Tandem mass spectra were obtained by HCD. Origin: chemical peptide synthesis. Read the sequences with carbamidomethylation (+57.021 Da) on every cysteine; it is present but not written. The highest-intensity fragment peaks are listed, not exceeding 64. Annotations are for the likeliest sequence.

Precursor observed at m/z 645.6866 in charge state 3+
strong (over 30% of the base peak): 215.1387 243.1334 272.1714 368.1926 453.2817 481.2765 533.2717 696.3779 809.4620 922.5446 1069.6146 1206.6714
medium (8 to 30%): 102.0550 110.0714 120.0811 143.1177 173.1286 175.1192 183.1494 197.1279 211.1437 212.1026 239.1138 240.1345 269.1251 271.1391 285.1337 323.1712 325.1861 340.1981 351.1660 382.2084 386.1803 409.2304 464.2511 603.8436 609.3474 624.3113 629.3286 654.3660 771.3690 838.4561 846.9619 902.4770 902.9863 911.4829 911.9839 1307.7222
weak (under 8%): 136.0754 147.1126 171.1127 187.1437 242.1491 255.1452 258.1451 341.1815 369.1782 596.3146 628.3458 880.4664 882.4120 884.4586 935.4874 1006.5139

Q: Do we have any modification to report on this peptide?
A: No, there is none to report.

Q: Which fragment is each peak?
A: 175.1192: y1, 272.1714: y2, 409.2304: y3, 609.3474: y5, 696.3779: y6, 809.4620: y7, 922.5446: y8, 1069.6146: y9, 1206.6714: y10, 603.8436: y10++, 1307.7222: y11, 654.3660: y11++, 846.9619: y15++, 911.4829: y16++, 243.1334: b2, 255.1452: y2-NH3, 838.4561: y15-NH3++, 902.4770: y16-H2O++, 369.1782: b4-H2O, 215.1387: a2, 239.1138: internal-TH, 240.1345: internal-GSL-H2O, 242.1491: internal-LQ, 258.1451: internal-GSL, 285.1337: internal-HF, 386.1803: internal-THF, 102.0550: Imm-E, 110.0714: Imm-H, 120.0811: Imm-F, 902.9863: y16-H2O++ M+1, 911.9839: y16++ M+1

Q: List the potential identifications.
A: {"LEGSLQTHFLLSSLHPR": "near certain, 99%"}

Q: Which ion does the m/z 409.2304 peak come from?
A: That's y3 at m/z 409.2304, in other words the last 3 residues (HPR), charge 1+.